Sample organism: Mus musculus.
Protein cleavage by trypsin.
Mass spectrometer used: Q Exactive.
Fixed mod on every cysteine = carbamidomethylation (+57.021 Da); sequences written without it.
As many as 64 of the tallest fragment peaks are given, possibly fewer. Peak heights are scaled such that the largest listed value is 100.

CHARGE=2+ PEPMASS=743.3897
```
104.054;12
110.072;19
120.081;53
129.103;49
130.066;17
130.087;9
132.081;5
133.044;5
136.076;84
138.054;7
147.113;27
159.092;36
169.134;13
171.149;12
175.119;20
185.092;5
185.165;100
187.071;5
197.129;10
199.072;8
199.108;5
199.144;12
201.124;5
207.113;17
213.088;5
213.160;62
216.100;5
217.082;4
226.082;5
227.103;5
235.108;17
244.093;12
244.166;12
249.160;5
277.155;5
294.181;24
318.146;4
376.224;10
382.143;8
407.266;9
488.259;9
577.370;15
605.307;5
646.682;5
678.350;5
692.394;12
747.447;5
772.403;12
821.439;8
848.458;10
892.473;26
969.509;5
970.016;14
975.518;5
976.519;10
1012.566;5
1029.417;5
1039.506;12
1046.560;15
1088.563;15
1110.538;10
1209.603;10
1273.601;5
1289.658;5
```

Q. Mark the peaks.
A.
185.17  a2
136.08  imm Y
213.16  b2
120.08  imm F
129.10  y1-H2O
147.11  y1
892.47  y8
294.18  y2
235.11  int. YA
207.11  int. YA-CO
577.37  y5
104.05  imm M
1039.51  y9
692.39  y6
1110.54  y10
376.22  b3
130.09  y1-NH3
407.27  y3
821.44  y7
382.14  int. YAM(ox)
277.16  y2-NH3
975.52  y9-CH4SO
1273.60  y11

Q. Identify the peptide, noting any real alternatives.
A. VIYAM(ox)AEDGLLFK (confident, 99%)